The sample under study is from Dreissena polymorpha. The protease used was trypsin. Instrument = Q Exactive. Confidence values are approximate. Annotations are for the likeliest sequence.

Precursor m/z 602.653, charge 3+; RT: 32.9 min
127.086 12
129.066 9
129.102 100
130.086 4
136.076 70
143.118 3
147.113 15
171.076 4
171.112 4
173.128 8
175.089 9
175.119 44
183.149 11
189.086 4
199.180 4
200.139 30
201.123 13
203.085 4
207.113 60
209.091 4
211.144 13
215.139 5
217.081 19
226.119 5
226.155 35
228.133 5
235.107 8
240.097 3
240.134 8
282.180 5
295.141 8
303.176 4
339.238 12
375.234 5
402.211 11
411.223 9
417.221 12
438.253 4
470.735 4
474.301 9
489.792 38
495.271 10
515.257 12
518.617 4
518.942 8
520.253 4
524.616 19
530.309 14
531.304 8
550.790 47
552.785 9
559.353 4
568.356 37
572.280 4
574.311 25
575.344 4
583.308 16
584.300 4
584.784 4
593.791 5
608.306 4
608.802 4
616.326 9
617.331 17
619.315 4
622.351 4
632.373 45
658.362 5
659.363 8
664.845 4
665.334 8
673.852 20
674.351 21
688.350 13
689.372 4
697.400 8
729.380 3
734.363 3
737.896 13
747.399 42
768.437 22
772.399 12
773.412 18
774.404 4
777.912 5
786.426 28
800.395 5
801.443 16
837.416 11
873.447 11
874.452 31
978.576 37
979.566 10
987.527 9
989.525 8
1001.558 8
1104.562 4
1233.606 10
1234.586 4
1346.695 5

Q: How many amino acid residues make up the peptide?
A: Residue count: 16.

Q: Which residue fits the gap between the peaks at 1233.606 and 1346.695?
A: Delta = 113.089; match: leucine or isoleucine (L/I) (residue mass 113.084).

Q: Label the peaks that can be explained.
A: y1 +R at 175.119, y3 +TV at 375.234, y4 +V at 474.301, y5 +T at 575.344, y6 +G at 632.373, y7 +D at 747.399, y8 2+ +K at 438.253, y9 2+ +N at 495.271, y10 +D at 1104.562, y10 2+ at 552.785, y11 +E at 1233.606, y12 +I at 1346.695, y12 2+ at 673.852, y13 2+ +K at 737.896, y14 2+ +P at 786.426, y14 3+ at 524.616, b2 +AY at 235.107, y11-H2O 2+ at 608.306, y12-H2O 2+ at 664.845, y12-NH3 2+ at 665.334, y14-NH3 2+ at 777.912, a2 at 207.113, PKI internal at 339.238, PKIED internal at 583.308, Y immonium at 136.076, y12 2+ isotope at 674.351

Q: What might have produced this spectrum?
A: {"AYPKIEDNKDGTVTVR": "almost certain, 99%"}